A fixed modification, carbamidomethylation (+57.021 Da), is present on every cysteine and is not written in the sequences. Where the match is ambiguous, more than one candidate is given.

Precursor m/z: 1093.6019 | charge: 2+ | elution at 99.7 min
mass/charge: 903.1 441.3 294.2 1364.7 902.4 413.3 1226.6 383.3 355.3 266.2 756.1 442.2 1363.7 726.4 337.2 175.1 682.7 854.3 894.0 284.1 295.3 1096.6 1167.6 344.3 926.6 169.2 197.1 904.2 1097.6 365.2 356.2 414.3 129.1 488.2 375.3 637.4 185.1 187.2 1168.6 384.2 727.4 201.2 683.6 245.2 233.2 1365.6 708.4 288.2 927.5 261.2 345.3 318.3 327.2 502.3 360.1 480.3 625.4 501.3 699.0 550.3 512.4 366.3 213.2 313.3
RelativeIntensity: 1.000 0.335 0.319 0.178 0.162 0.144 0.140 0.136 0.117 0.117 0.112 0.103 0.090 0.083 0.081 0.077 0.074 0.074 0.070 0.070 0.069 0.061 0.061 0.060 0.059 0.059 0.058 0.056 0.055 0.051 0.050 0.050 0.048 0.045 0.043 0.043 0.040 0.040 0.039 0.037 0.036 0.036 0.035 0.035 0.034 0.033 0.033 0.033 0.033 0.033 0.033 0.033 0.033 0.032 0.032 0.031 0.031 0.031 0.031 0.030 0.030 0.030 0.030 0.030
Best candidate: [Gln->pyro-Glu]-QATVPPVFPVAGLAEHTISLR 0.99
Monoisotopic mass: 2185.1895 Da
Precursor mass error: -0.1 ppm
Cleavages seen: 13 of 20
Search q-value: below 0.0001
Source protein: Uncharacterized protein (SPN3US_0007, G5DEA0)
Position in protein: 77-97
Observed mass: 2185.189 Da
Residues the ladder does not order: Q1-T3, P6-V7, P9-V10, G12-L13, A14-E15, H16-T17
Marked peaks: 175.1: y1 | 266.2: b3-H2O | 284.1: b3 | 288.2: y2 | 355.3: a4 | 365.2: b4-H2O | 375.3: y3 | 383.3: b4 | 384.2: b4 isotope | 480.3: b5 | 488.2: y4 | 708.4: y6-H2O | 726.4: y6 | 727.4: y6 isotope | 756.1: y14++ | 902.4: b9-H2O | 926.6: y8 | 927.5: y8 isotope | 1096.6: y10 | 1167.6: y11 | 1168.6: y11 isotope | 1363.7: y13

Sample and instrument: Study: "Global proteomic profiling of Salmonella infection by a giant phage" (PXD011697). This one is from Salmonella phage SPN3US. The sample: material: cells; medium: M9CA medium with glucose. Proteins were digested with trypsin. Instrument used: Orbitrap Fusion Lumos. Low-resolution MS/MS; allow 0.5 m/z on fragment masses.